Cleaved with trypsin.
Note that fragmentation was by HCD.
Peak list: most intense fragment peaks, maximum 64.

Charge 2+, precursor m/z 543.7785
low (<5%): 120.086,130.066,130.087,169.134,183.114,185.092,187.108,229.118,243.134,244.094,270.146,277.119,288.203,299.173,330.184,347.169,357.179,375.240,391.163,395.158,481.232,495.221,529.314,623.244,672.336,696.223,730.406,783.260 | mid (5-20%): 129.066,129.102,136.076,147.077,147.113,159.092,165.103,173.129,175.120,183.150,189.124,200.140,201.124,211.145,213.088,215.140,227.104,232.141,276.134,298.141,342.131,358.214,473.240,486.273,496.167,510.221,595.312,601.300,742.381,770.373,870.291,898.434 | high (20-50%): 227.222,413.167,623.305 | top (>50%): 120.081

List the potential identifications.
DPEAPIFQVA, 0.99

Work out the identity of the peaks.
imm(F) = 120.081, int PI-CO = 183.150, a2 = 185.092, y2 = 189.124, int PI = 211.145, b2 = 213.088, int PE = 227.104, int FQ = 276.134, int PEA = 298.141, y3-H2O = 299.173, b3 = 342.131, int PIF = 358.214, b4-H2O = 395.158, b4 = 413.167, int PIFQ = 486.273, b5 = 510.221, a6 = 595.312, b6 = 623.305, a7 = 742.381, b7 = 770.373, b8 = 898.434

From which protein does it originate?
Electron transfer flavoprotein subunit alpha (etfa, Q7ZUS9), residues 303 to 312.

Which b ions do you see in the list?
b2, b3, b4, b5, b6, b7 and b8.

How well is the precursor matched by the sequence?
The calculated m/z is 543.7769, so the error is +2.9 ppm.

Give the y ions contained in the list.
y2.